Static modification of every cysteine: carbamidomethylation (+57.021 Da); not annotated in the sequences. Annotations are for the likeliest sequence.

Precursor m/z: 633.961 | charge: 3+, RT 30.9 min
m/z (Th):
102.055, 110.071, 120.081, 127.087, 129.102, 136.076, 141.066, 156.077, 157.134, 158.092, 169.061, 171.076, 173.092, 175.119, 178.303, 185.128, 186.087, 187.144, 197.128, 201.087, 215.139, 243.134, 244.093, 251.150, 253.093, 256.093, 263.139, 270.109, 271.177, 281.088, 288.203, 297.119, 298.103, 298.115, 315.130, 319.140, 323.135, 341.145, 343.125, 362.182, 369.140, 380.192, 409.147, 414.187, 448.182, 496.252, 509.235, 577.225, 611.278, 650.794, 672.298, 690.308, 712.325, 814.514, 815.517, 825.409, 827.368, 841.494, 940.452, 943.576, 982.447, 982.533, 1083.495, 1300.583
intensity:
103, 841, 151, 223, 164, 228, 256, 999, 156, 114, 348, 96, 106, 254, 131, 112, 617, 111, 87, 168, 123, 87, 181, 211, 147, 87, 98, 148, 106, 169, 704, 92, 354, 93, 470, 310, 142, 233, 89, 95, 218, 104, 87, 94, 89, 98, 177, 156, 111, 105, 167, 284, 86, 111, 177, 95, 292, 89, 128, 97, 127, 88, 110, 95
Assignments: 102.055 immonium E, 110.071 immonium H, 136.076 immonium Y, 156.077 y1, 157.134 internal-AL-CO, 158.092 a2, 169.061 b2-NH3, 173.092 internal-EA-CO, 185.128 internal-AL, 186.087 b2, 187.144 internal-LT-CO, 197.128 internal-LT-H2O, 201.087 internal-EA, 215.139 internal-LT, 243.134 internal-EL, 244.093 internal-NE, 251.150 internal-LH, 297.119 b3-H2O, 298.103 b3-NH3, 315.130 b3, 319.140 y2, 362.182 internal-ELH-H2O, 369.140 b4-NH3, 380.192 internal-ELH, 414.187 y6^2, 448.182 y3, 509.235 internal-HLEE, 577.225 y4, 650.794 y11^2, 672.298 y5-H2O, 690.308 y5, 827.368 y6, 940.452 y7, 1300.583 y11
Top hit: ANEALTSGSELHLEEYH
How sure: high, 99%
Modified residues: none
Molecular formula: C81H122N22O31
Monoisotopic mass: 1898.8646 Da
Cleavages seen: 10 of 16
Source protein: Hemocyanin subunit 2 (A0A0U1ZZD3)
Organism: Scylla paramamosain
Measured neutral mass: 1898.861 Da

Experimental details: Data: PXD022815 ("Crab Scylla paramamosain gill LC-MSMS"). The sample under study is from Scylla paramamosain. Enzyme used for proteolysis: trypsin. Acquired on Orbitrap Fusion Lumos with HCD.